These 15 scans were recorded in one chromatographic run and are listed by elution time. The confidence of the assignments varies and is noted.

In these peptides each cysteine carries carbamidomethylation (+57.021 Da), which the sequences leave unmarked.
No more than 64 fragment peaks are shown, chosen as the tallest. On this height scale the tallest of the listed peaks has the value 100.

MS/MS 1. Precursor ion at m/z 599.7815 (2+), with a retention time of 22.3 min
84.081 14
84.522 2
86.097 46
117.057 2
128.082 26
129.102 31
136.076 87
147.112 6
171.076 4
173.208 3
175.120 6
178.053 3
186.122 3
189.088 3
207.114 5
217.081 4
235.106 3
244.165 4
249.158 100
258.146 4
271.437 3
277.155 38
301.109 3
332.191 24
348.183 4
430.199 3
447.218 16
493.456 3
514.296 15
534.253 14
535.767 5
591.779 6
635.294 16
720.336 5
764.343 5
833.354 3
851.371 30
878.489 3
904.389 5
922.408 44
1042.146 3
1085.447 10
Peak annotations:
84.081: imm(K-NH3)
86.097: imm(L/I)
129.102: y1-H2O+
136.076: imm(Y)
147.112: y1+
207.114: int. YA-CO
217.081: int. SE
235.106: int. YA
249.158: a2+
258.146: y2-NH3+
277.155: b2+
332.191: y3+
430.199: y4-NH3+
447.218: y4+
534.253: y5+
635.294: y6+
764.343: y7+
833.354: y8-H2O+
851.371: y8+
904.389: y9-H2O+
922.408: y9+
Peptide candidates:
1) LYASETSN(deam)GQK - 0.99
Mods: deamidation on N8; Share of listed intensity explained: 81%; Protein: Ubiquitin-conjugating enzyme E2 1 (UBC1, P21734); Organism: Saccharomyces cerevisiae

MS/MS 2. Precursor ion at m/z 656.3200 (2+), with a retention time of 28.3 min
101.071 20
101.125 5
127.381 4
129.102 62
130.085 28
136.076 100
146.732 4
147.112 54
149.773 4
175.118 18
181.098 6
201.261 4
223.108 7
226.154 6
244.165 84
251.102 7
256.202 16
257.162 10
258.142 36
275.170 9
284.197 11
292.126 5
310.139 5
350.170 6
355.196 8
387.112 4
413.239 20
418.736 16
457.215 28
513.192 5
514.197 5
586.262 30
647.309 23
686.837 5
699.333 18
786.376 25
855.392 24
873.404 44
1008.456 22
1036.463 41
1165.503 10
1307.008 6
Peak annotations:
101.071: imm(Q)
129.102: y1-H2O+
130.085: y1-NH3+
136.076: imm(Y)
147.112: y1+
223.108: int. SY-CO
251.102: int. SY
257.162: y2-H2O+
258.142: y2-NH3+
275.170: y2+
292.126: int. YQ
350.170: b6++
457.215: b4+
586.262: b5+
647.309: p-NH3++
699.333: b6+
786.376: b7+
855.392: b8-H2O+
873.404: b8+
1036.463: b9+
Peptide candidates:
1) RNADELSSYQK via the M+1 peak - 0.99
Mods: none; Share of listed intensity explained: 68%; Protein: Proteasome subunit alpha type-6 (PRE5, P40302); Organism: Saccharomyces cerevisiae

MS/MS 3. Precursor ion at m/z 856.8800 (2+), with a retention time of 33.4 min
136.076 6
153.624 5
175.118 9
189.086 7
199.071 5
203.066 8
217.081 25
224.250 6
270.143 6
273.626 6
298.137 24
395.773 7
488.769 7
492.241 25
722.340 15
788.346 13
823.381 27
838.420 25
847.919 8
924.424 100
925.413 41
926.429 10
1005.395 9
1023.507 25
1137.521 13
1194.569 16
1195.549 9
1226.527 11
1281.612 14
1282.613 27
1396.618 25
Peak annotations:
175.118: y1+
189.086: a2+
199.071: b2-H2O+
203.066: int. DS
217.081: b2+
298.137: b3-H2O+
492.241: y4+
722.340: y6+
788.346: b8+
823.381: y7+
924.424: y8+
1023.507: y9+
1137.521: y10+
1194.569: y11+
1281.612: y12+
1282.613: y12+ isotope
1396.618: y13+
Peptide candidates:
1) DTVDSGNVTTTESTER via the M+1 peak - 0.99
Mods: none; Share of listed intensity explained: 71%; Protein: Transcription elongation factor SPT5 (SPT5, P27692); Organism: Saccharomyces cerevisiae

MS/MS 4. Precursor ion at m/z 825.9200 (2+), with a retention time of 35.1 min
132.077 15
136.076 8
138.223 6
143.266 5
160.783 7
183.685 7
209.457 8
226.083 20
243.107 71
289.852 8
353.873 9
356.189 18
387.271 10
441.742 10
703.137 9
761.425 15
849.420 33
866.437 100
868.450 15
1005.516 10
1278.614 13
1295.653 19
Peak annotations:
226.083: b2-NH3+
243.107: b2+
356.189: b3+
849.420: y8-NH3+
866.437: y8+
1005.516: y10-NH3+
Peptide candidates:
1) NQLNTGGVPNGVHNTK via the M+1 peak - 0.55
2) NQLN(deam)TGGVPNGVHNTK - 0.05
A deamidated peptide is hard to tell from a heavier isotope of the unmodified one.

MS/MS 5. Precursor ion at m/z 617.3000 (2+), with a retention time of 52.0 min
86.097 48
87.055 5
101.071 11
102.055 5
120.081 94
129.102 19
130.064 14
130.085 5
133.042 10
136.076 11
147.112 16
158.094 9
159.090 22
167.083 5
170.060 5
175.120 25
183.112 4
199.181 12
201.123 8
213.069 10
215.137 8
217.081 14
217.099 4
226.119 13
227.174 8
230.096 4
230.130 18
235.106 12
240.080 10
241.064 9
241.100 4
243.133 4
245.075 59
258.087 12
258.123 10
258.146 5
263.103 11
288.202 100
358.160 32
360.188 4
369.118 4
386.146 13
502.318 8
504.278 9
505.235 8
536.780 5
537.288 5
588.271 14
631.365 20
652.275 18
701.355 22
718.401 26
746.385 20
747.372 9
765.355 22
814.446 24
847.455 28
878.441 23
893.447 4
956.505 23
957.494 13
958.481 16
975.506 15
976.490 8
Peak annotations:
86.097: imm(L/I)
101.071: imm(Q)
102.055: imm(E)
133.042: a1+
158.094: y1-NH3+
175.120: y1+
230.096: a2+
240.080: b2-H2O+
258.087: b2+
288.202: y2+
358.160: a3+
369.118: b3-NH3+
386.146: b3+
504.278: y4+
536.780: y9++
718.401: y6+
847.455: y7+
957.494: y8-H2O+
958.481: y8-NH3+
975.506: y8+
Peptide candidates:
1) CPQETLTDLR via the M+1 peak - 0.99
Mods: only the fixed ones; Share of listed intensity explained: 38%; Protein: Conserved oligomeric Golgi complex subunit 1 (COG1, P53079); Organism: Saccharomyces cerevisiae

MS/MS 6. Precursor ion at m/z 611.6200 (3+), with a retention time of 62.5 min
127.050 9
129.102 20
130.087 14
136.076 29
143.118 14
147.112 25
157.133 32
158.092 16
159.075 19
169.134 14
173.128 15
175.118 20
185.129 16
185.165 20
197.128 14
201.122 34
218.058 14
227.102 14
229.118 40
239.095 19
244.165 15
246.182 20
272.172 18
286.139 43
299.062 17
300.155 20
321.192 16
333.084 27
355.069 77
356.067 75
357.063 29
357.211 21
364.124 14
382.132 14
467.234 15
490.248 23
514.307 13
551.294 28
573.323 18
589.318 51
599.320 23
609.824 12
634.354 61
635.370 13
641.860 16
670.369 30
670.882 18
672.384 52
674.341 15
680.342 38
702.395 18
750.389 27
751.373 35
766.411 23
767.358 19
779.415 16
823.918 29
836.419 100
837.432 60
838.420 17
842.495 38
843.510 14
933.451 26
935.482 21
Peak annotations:
129.102: y1-H2O+
130.087: y1-NH3+
136.076: imm(Y)
147.112: y1+
246.182: y2+
357.211: y3-H2O+
364.124: b3-H2O+
382.132: b3+
490.248: y4+
589.318: y5+
702.395: y6+
Peptide candidates:
1) EDHLYNGDDALVDEVK via the M+1 peak - 0.75
2) EDHLYN(deam)GDDALVDEVK - 0.10
A deamidated peptide is hard to tell from a heavier isotope of the unmodified one.
Protein: Auxilin-like clathrin uncoating factor SWA2 (SWA2, Q06677); Organism: Saccharomyces cerevisiae

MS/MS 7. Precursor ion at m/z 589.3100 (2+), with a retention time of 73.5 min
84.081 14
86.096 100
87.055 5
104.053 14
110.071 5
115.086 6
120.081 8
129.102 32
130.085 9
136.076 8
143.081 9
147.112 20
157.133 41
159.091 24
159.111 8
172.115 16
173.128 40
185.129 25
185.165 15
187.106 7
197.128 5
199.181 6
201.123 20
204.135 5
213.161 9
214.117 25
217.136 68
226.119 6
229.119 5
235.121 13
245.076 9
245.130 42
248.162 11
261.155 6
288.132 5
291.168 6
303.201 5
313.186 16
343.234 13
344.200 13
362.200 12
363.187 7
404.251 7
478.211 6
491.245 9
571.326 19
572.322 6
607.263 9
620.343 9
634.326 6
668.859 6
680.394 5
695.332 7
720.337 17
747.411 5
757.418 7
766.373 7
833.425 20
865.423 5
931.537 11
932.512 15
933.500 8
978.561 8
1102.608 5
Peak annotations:
84.081: imm(K-NH3)
86.096: imm(L/I)
104.053: imm(M)
129.102: y1-H2O+
130.085: y1-NH3+
147.112: y1+
217.136: a2+
245.130: b2+
248.162: y2+
344.200: b3+
363.187: y3+
478.211: y4+
607.263: y5+
720.337: y6+
833.425: y7+
932.512: y8+
Peptide candidates:
1) MLVLLEDDTK via the M+1 peak - 0.99
Mods: none; Share of listed intensity explained: 44%; Protein: Uncharacterized protein YML108W (YML108W, Q03759); Organism: Saccharomyces cerevisiae

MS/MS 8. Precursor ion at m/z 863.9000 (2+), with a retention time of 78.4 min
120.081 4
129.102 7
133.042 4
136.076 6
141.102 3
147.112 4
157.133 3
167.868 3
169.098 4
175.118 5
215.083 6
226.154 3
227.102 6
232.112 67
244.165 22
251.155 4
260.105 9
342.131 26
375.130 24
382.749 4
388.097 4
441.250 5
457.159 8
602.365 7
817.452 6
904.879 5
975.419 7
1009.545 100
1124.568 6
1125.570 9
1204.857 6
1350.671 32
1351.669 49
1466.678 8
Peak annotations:
120.081: imm(F)
133.042: a1+
136.076: imm(Y)
175.118: y1+
227.102: int. PE
232.112: a2+
260.105: b2+
375.130: b3+
602.365: y5+
1009.545: y8+
1124.568: y9+
1125.570: y9+ isotope
1350.671: y11+
1351.669: y11+ isotope
Peptide candidates:
1) CVDPEDPYFNTLVR via the M+2 peak - 0.90
Mods: only the fixed ones; Share of listed intensity explained: 70%; Protein: Exosome complex exonuclease DIS3 (DIS3, Q08162); Organism: Saccharomyces cerevisiae

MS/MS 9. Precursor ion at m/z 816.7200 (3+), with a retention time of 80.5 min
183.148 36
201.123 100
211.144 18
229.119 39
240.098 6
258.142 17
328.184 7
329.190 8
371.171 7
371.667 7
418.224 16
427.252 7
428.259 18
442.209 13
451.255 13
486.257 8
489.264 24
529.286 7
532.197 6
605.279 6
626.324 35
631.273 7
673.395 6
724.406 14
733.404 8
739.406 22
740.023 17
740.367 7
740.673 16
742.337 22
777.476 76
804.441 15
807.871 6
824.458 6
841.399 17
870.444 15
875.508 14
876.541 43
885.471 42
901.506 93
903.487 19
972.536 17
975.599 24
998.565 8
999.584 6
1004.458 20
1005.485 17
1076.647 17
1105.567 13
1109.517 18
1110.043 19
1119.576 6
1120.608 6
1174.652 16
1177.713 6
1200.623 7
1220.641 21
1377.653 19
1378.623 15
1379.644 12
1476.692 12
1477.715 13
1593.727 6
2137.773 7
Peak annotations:
201.123: a2+
229.119: b2+
258.142: y2-H2O+
371.171: int. PIC
418.224: y4+
442.209: int. PICA
489.264: y5+
532.197: int. CAYH
626.324: y6+
739.406: y7+
870.444: y8+
1004.458: y18++
1109.517: y20++
1377.653: y13+
1476.692: y14+
Peptide candidates:
1) DLPICAYHVSGEYAMLHAAAEK via the M+2 peak - 0.90
Mods: only the fixed ones; Share of listed intensity explained: 31%; Protein: Delta-aminolevulinic acid dehydratase (HEM2, P05373); Organism: Saccharomyces cerevisiae

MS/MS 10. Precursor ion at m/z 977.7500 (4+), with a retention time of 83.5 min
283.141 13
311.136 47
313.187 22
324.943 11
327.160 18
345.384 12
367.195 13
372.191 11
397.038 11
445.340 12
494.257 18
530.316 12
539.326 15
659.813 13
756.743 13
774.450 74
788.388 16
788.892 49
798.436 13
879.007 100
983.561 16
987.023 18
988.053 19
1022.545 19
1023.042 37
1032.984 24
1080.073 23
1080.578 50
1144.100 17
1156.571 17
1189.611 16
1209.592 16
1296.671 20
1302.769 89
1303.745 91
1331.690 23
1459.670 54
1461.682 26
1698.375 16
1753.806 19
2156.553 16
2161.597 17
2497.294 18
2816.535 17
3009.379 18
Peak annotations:
313.187: int. GAIA
530.316: y16+++
774.450: y8+
879.007: y18++
1022.545: y21++
1023.042: y21++ isotope
1080.073: y22++
1080.578: y22++ isotope
1144.100: y23++
1302.769: y13+
Peptide candidates:
1) IDLPSVSSTSTGVASSEQDATDPASAKPVFGKPAFGAIAK via the M+3 peak - 0.60

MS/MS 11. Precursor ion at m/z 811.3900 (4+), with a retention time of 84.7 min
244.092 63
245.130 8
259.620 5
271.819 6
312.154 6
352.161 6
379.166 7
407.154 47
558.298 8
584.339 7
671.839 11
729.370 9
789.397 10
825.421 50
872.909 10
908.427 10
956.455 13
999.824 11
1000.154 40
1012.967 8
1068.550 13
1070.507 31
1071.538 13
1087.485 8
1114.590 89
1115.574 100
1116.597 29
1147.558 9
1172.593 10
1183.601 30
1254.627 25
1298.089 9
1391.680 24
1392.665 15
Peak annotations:
244.092: int. GEG
245.130: b2+
825.421: y6+
956.455: y7+
999.824: y28+++
1000.154: y28+++ isotope
1070.507: y8+
1183.601: y9+
1254.627: y10+
1391.680: y11+
Peptide candidates:
1) MISQGTAGEGDKDTFVAAAHALNMPYYQVR via the M+1 peak - 0.60

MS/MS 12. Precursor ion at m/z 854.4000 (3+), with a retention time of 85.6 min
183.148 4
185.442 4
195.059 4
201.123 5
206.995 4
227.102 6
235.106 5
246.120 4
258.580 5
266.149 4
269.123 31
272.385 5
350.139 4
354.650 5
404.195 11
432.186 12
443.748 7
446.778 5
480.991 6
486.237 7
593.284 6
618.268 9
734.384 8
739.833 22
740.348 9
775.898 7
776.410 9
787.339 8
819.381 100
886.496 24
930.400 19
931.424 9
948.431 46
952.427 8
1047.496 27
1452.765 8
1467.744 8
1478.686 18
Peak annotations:
201.123: int. TV
227.102: int. EP
269.123: int. PGN
432.186: int. PGNY
593.284: y6+
618.268: b6+
739.833: y14++
819.381: y8+
930.400: y9-H2O+
948.431: y9+
1047.496: y10+
1478.686: y14+
Peptide candidates:
1) STVSNEFGFIPGNYVEPENGSTSK via the M+1 peak - 0.90
Mods: none; Share of listed intensity explained: 63%; Protein: Actin cytoskeleton-regulatory complex protein SLA1 (SLA1, P32790); Organism: Saccharomyces cerevisiae

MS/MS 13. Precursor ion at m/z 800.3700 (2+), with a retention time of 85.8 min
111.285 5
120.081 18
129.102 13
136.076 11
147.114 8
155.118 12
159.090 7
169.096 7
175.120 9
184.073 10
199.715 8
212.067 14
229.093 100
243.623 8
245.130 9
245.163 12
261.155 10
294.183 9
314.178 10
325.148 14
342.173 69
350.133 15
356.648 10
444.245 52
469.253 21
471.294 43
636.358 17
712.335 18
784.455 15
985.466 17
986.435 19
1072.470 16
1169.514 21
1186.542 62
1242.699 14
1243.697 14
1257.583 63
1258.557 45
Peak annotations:
120.081: imm(F)
175.120: y1+
212.067: b2-NH3+
229.093: b2+
314.178: a3+
325.148: b3-NH3+
342.173: b3+
469.253: y3+
712.335: y5+
985.466: y7+
1072.470: y8+
1169.514: y9-NH3+
1186.542: y9+
1257.583: y10+
Peptide candidates:
1) NNLANSCIQDFFR via the M+1 peak - 0.99
Mods: only the fixed ones; Share of listed intensity explained: 55%; Protein: Serine/threonine-protein phosphatase 4 regulatory subunit 3 (PSY2, P40164); Organism: Saccharomyces cerevisiae

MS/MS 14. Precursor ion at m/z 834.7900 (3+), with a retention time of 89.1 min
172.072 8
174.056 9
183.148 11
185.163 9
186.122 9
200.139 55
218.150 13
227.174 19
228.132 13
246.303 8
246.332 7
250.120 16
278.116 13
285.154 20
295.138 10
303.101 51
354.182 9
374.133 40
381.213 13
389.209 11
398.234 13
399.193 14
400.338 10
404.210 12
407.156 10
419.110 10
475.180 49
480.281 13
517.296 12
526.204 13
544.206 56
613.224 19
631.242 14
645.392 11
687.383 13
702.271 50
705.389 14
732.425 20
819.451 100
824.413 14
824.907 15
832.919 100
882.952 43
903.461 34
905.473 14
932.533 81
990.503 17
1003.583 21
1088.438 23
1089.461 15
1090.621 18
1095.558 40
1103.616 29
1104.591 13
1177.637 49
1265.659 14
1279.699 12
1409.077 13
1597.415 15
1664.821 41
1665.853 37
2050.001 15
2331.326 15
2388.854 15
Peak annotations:
200.139: a2+
228.132: b2+
285.154: int. ING
389.209: y3+
399.193: b4+
404.210: y7-NH3++
687.383: y6+
824.413: y16-NH3++
824.907: y16-NH3++ isotope
832.919: y16++
1003.583: b10-H2O+
1095.558: y10+
1265.659: y12+
1664.821: y16+
Peptide candidates:
1) NINGLLIVPSNTAVAEAHNALNQK via the M+1 peak - 0.85
Mods: none; Share of listed intensity explained: 26%; Protein: Helicase SEN1 (SEN1, Q00416); Organism: Saccharomyces cerevisiae

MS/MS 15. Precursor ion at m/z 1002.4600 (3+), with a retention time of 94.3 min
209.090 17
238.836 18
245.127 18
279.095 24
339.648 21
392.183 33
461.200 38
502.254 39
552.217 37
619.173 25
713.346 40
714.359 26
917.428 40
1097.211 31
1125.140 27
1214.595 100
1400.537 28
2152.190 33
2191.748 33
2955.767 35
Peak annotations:
245.127: int. FP
279.095: b2+
392.183: b3+
502.254: y4+
552.217: b4+
713.346: y6+
917.428: y8+
1214.595: y11+
Peptide candidates:
1) DYLCVPEQQNPDPSFPTVGFPNPEEK via the M+1 peak - 0.80
2) DYLCVPEQQN(deam)PDPSFPTVGFPNPEEK - 0.05
A deamidated peptide is hard to tell from a heavier isotope of the unmodified one.
Protein: Phosphoribomutase (PRM15, Q03262); Organism: Saccharomyces cerevisiae

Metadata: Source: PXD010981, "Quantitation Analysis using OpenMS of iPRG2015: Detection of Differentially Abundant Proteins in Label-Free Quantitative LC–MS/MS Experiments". The sample was taken from Saccharomyces cerevisiae. Sample details: strain: S288c (ATCC 204508); material: tryptic digest of whole cells with spiked-in protein digests; spike-in mixture: sample 1. For digestion, trypsin was used. Fragmentation: HCD; instrument: Q Exactive.